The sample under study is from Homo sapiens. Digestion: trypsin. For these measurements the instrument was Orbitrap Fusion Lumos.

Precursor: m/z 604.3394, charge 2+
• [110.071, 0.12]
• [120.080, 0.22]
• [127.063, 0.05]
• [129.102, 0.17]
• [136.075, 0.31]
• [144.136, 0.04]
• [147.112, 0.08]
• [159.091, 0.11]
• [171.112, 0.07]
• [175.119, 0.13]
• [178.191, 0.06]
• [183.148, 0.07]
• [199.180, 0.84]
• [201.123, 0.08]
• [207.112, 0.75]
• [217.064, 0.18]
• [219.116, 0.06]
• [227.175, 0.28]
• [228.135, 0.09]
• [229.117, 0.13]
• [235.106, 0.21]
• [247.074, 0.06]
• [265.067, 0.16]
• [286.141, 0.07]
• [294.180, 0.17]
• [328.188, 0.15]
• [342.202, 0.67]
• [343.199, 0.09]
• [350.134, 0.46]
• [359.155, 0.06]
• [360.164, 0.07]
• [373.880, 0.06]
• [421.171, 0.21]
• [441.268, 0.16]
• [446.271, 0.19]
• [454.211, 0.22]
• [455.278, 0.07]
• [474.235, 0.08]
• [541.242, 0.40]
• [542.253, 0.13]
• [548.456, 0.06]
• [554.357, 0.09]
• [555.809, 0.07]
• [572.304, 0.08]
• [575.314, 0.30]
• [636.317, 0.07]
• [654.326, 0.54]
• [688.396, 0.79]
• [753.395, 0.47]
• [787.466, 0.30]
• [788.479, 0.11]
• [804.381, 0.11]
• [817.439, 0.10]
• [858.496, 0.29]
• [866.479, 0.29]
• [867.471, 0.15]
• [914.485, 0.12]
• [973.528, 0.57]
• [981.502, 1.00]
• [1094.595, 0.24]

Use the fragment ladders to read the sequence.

Precursor record: m/z 604.3394 | charge 2+ | neutral mass 1206.664 Da.

y series, read from the C-terminus, beginning at water plus a proton (19.018):
y1 147.112: +128.094 = K
y2 294.180: +147.068 = F
y3 454.211: +160.031 = C(+57.02)
y4 541.242: +87.031 = S
y5 654.326: +113.084 = L/I
y6 753.395: +99.069 = V
y7 866.479: +113.084 = L/I
y8 981.502: +115.023 = D
y9 1094.595: +113.093 = L/I
Gap from the last y ion to MH+: 113.08 = L/I

b ions read from the N-terminal end; the starting point is a proton (1.007):
b2 227.175: +226.168 = a mass that would fit L/I + L/I
b3 342.202: +115.027 = D
b5 554.357: +212.155 = a mass that would fit L/I + V

The matched peptide reads ILDLVISC[Carbamidomethyl]FK and has a calculated mass of 1206.668 Da. The ladders do not distinguish L from I.

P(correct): 0.99
Interpreted peaks: 120.080 -> imm F | 129.102 -> y1-H2O+ | 147.112 -> y1+ | 199.180 -> a2+ | 201.123 -> int. IS | 227.175 -> b2+ | 229.117 -> int. LD | 294.180 -> y2+ | 328.188 -> int. DLV | 342.202 -> b3+ | 441.268 -> int. LDLV | 454.211 -> y3+ | 541.242 -> y4+ | 554.357 -> b5+ | 636.317 -> y5-H2O+ | 654.326 -> y5+ | 753.395 -> y6+ | 866.479 -> y7+ | 981.502 -> y8+ | 1094.595 -> y9+
Apparently also in the isolation window: SFDAVLEALSR/2 at m/z 604.32, with 175.119 -> y1+ | 235.106 -> b2+ | 350.134 -> b3+ | 421.171 -> b4+ | 446.271 -> y4+ | 575.314 -> y5+ | 688.396 -> y6+ | 787.466 -> y7+ | 973.528 -> y9+